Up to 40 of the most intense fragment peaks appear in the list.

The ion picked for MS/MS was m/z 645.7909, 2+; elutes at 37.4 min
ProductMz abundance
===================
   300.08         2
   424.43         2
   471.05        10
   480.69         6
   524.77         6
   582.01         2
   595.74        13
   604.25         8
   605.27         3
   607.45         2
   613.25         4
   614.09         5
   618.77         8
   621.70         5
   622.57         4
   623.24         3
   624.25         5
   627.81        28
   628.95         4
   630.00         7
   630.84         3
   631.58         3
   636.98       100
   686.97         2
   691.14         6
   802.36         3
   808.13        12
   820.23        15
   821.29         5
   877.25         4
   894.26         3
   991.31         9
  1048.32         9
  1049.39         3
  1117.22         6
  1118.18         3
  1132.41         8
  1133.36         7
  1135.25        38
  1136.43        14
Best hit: [+229.1629]-GMWSEGNGSH (almost certain)
Mods: a TMT 6/10/11-plex tag on the N-terminus | Precursor error: +0.8 ppm | Matched intensity: 61% | Backbone bonds with an ion: 7 of 9 | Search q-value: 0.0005 | Organism: Homo sapiens | Termini: one end was not made by the enzyme | Order not fixed by the main ion series: G1-W3
Peak labels: 636.98 (p-H2O++) | 1135.25 (b9) | 820.23 (b5) | 1136.43 (b9 isotope) | 471.05 (y5) | 991.31 (b7) | 1048.32 (b8) | 604.25 (b3) | 691.14 (b4) | 821.29 (b5 isotope) | 877.25 (b6) | 1049.39 (b8 isotope) | 605.27 (b3 isotope) | 802.36 (b5-H2O) | 582.01 (y6-H2O) | 300.08 (y3)

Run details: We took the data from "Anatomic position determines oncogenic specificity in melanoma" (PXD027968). Material from Homo sapiens was analysed. Proteins were subjected to digestion with trypsin. Instrument = Orbitrap Fusion Lumos; fragmentation = CID. Low-resolution MS/MS; allow 0.5 m/z on fragment masses.